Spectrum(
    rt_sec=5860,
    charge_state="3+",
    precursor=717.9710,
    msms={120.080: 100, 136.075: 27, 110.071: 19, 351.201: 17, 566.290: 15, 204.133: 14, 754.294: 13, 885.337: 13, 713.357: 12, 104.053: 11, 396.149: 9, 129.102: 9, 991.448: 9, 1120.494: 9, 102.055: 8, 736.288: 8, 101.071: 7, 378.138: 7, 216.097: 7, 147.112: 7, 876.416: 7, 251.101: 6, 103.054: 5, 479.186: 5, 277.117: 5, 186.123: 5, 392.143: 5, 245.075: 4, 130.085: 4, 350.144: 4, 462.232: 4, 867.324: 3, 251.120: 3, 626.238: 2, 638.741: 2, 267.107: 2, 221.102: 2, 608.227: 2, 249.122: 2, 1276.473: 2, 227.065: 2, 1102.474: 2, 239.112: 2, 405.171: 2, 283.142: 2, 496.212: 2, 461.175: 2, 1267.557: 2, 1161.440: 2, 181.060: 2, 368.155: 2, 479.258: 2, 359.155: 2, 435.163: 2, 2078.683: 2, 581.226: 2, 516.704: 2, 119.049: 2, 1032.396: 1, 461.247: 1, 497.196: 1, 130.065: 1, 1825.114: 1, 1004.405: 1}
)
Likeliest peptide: EEHTEQMFEDYFSQFGK
Confidence: very strong
Modified residues: none
Chemical formula: C96H130N22O33S
Calculated mass: 2150.8891 Da
Cleavages seen: 14 of 16
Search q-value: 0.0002
Protein: Bm9909, isoform c (Bm9909, A0A1I9G293)
Location: 117-133
Species: Brugia malayi
Observed mass: 2150.891 Da
Peak labels:
* 101.071 = imm. Q
* 102.055 = a1
* 104.053 = imm. M
* 110.071 = imm. H
* 120.080 = imm. F
* 129.102 = y1-H2O
* 130.085 = y1-NH3
* 136.075 = imm. Y
* 147.112 = y1
* 186.123 = y2-H2O
* 204.133 = y2
* 216.097 = SQ internal
* 221.102 = HT-H2O internal
* 227.065 = ED-H2O internal
* 239.112 = HT internal
* 245.075 = ED internal
* 249.122 = FE-CO internal
* 267.107 = EH internal
* 277.117 = FE internal
* 351.201 = y3
* 359.155 = TEQ internal
* 368.155 = a3
* 378.138 = b3-H2O
* 392.143 = FED internal
* 396.149 = b3
* 461.247 = y4-H2O
* 462.232 = y4-NH3
* 479.186 = b4-H2O
* 479.258 = y4
* 496.212 = HTEQ internal
* 497.196 = b4
* 516.704 = b8 2+
* 566.290 = y5
* 581.226 = b9 2+
* 608.227 = b5-H2O
* 626.238 = b5
* 638.741 = b10 2+
* 713.357 = y6
* 736.288 = b6-H2O
* 754.294 = b6
* 867.324 = b7-H2O
* 876.416 = y7
* 885.337 = b7
* 991.448 = y8
* 1004.405 = a8
* 1032.396 = b8
* 1102.474 = y9-H2O
* 1120.494 = y9
* 1161.440 = b9
* 1267.557 = y10
* 1276.473 = b10

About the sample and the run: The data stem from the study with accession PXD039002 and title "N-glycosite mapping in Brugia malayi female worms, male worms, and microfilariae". Source organism: Brugia malayi. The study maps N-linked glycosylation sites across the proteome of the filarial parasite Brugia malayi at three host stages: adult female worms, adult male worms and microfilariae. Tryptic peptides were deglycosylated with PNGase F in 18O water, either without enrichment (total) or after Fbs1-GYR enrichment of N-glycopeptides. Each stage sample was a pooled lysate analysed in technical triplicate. Sample details: material: whole worms; time: adult female; treatment: PNGase F deglycosylation in 18O water; extract: total tryptic peptides (no enrichment). Digestion: trypsin. MS2 spectra: HCD, acquired on Q Exactive.